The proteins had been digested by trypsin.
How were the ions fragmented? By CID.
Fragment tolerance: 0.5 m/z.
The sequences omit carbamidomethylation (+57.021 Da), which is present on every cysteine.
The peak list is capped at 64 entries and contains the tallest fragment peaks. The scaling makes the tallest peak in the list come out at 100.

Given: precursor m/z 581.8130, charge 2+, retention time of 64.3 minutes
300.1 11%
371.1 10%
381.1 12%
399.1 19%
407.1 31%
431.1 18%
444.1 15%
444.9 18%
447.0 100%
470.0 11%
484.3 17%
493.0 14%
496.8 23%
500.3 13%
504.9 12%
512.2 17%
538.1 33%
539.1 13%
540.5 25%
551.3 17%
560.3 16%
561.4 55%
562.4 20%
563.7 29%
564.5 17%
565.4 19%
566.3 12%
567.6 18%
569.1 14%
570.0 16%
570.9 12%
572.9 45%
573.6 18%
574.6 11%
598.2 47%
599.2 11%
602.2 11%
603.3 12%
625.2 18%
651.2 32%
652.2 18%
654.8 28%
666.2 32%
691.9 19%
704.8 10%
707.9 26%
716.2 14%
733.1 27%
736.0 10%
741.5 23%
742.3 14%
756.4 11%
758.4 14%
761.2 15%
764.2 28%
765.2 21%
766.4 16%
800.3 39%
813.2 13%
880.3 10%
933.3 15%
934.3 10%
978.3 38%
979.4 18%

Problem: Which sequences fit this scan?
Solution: IADVLLMMEK (firm, 99%)

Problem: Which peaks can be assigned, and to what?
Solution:
- 407.1: y3
- 538.1: y4
- 651.2: y5
- 764.2: y6
- 978.3: y8
- 300.1: b3
- 399.1: b4
- 512.2: b5
- 625.2: b6
- 756.4: b7
- 381.1: b4-H2O
- 371.1: a4
- 572.9: precursor-H2O^2+
- 539.1: y4 13C
- 979.4: y8 13C

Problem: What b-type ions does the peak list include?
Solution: b3, b4, b5, b6 and b7.

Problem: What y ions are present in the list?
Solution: y3, y4, y5, y6 and y8.

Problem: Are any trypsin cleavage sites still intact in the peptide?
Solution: Zero missed sites.